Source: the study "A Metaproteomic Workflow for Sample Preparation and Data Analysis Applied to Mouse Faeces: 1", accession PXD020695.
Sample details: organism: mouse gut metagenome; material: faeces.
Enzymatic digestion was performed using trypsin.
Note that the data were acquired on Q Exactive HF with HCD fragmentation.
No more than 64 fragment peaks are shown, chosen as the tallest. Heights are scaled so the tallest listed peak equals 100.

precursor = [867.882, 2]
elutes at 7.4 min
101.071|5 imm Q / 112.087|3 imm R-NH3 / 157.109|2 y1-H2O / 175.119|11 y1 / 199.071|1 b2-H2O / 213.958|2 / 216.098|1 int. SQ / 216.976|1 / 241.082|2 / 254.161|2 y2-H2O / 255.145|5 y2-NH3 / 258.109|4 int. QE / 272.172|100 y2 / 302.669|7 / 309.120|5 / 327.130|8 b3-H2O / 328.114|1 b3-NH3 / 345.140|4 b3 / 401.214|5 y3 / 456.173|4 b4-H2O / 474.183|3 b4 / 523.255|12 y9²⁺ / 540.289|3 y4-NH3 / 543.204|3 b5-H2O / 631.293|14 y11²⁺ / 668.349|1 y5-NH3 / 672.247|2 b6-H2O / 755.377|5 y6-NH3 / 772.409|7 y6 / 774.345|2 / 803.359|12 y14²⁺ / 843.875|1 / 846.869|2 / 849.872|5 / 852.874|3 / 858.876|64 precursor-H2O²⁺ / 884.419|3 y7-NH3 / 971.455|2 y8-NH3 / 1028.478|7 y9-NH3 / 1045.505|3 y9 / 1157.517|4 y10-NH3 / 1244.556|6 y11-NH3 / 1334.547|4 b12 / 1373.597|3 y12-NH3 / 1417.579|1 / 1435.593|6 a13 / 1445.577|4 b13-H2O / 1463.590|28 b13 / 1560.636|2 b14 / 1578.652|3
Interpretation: ESQESEGSESQREPR
Match confidence: high, 99%
Matched intensity: 91%
Observed mass: 1733.749 Da
Order taken from the database: S2-Q3, S5-E6, G7-E9, S10-R12